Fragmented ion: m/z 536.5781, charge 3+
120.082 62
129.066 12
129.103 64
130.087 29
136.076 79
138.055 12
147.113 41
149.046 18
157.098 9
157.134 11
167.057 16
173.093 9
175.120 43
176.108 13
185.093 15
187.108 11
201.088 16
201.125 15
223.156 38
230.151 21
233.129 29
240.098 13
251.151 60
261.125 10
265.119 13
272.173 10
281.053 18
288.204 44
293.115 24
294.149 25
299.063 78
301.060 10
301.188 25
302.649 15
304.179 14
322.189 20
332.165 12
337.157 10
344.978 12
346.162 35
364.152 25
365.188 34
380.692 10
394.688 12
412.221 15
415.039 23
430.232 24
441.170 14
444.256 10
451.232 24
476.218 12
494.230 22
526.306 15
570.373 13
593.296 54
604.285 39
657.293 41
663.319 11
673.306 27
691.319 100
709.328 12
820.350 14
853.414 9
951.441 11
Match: HLAEH(ox)SPYYEAM(ox)K
Confidence: 90%
Could also be: -
Modified residues: oxidation on H5 and oxidation on M12
Elemental formula: C71H102N18O23S
Calculated mass: 1606.7086 Da
Bond coverage: 11 of 12
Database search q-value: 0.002
Measured neutral mass: 1606.712 Da
Marked peaks:
y1-H2O	129.103
y1-NH3	130.087
immonium Y	136.076
y1	147.113
int SP-CO	157.098
int AE-CO	173.093
int SP	185.093
int AE	201.088
a2	223.156
y2-CH4SO	230.151
int PY-CO	233.129
b2	251.151
int PY	261.125
int YE-CO	265.119
int YE	293.115
y2	294.149
y3-CH4SO	301.188
b5++	302.649
b3-H2O	304.179
b3	322.189
b6-H2O++	337.157
b6++	346.162
int YEA	364.152
y3	365.188
b7++	394.688
y4-CH4SO	430.232
b4	451.232
b8++	476.218
y4	494.230
y5-CH4SO	593.296
b5	604.285
y5	657.293
a6	663.319
b6-H2O	673.306
b6	691.319
y6	820.350
y7-CH4SO	853.414
b8	951.441

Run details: The sample was obtained from Homo sapiens. The sample: strain: HEK293T; material: mitochondrial lysate pull-down; treatment: bait: TRAP1 E115A/R402A (low ATPase). The digesting enzyme was trypsin. Spectra were acquired by HCD fragmentation; the instrument was Q Exactive.